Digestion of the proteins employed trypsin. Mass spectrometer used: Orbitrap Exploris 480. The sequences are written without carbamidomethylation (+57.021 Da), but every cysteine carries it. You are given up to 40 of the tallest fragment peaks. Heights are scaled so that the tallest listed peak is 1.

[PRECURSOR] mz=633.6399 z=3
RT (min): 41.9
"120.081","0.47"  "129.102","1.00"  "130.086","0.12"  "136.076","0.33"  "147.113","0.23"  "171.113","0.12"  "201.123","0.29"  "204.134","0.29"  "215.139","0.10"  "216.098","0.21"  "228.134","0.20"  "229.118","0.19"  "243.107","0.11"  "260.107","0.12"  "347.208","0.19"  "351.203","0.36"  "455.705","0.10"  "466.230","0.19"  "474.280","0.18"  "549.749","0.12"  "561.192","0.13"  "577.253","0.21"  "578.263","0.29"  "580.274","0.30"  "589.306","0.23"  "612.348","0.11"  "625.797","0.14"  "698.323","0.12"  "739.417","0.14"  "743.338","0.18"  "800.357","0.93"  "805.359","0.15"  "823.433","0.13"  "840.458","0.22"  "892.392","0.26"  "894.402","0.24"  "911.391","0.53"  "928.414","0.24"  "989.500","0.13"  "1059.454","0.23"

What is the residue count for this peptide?
17 residues long.

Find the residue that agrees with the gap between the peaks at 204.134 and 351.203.
Spacing 147.069 -> phenylalanine (F), residue mass 147.068.

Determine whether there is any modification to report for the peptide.
No, none to report.

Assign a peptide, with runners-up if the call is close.
VEKLQNGAMQGYNDFGK
Estimated confidence: very high
Runners-up: n/a

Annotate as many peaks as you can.
120.081 imm F, 129.102 y1-H2O+, 130.086 y1-NH3+, 136.076 imm Y, 147.113 y1+, 201.123 a2+, 204.134 y2+, 229.118 b2+, 243.107 internal QN, 260.107 internal MQ, 351.203 y3+, 455.705 y8-H2O++, 466.230 y4+, 580.274 y5+, 743.338 y6+, 800.357 y7+, 823.433 b8-NH3+, 840.458 b8+, 911.391 y8-NH3+, 928.414 y8+, 1059.454 y9+

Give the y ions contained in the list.
y1, y2, y3, y4, y5, y6, y7, y8 and y9.

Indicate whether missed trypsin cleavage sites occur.
1 missed: after K3.

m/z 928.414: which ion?
The annotation at m/z 928.414 is y8+, which stands for the last 8 residues (QGYNDFGK), charge 1+.

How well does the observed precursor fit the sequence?
Error -0.7 ppm vs. calculated m/z 633.6404.